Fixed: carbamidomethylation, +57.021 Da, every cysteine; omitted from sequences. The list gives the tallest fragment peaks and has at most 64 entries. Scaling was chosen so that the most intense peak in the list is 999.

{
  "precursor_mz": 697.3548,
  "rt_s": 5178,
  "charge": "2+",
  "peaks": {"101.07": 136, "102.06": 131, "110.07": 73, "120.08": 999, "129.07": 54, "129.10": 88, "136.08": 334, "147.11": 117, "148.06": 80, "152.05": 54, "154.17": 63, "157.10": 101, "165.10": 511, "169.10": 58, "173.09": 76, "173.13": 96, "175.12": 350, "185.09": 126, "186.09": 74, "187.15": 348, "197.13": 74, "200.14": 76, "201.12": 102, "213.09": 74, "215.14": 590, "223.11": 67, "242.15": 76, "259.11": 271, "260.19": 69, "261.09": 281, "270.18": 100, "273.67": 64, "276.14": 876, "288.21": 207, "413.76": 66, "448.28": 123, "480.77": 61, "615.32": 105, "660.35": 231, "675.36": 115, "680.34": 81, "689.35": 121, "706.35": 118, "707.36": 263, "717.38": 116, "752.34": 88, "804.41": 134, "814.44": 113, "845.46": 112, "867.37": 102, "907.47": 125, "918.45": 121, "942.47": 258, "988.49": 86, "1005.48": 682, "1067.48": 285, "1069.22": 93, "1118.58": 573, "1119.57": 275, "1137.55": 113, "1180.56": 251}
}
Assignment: FQLSNSGPN(+0.98)STIK (very high)
Precursor error: +4.7 ppm
Matched intensity: 40%
Protein: Extended synaptotagmin-2 (ESYT2, A0FGR8)
Residues: 635-647
Organism: Homo sapiens
Order taken from the database: F1-Q2, P8-N9, S10-T11
Assigned peaks: 120.08 is F immonium, 276.14 is b2, 1005.48 is y10, 1118.58 is y11, 259.11 is b2-NH3, 660.35 is y6, 101.07 is Q immonium, 804.41 is y8, 448.28 is y4, 918.45 is y9, 147.11 is y1, 717.38 is y7, 615.32 is y12-NH3^2, 129.10 is y1-H2O, 260.19 is y2

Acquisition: Sample origin: Homo sapiens. Experimental condition: method: Q Exactive, LC-MS/MS. Protease used: trypsin. Fragmentation technique: HCD.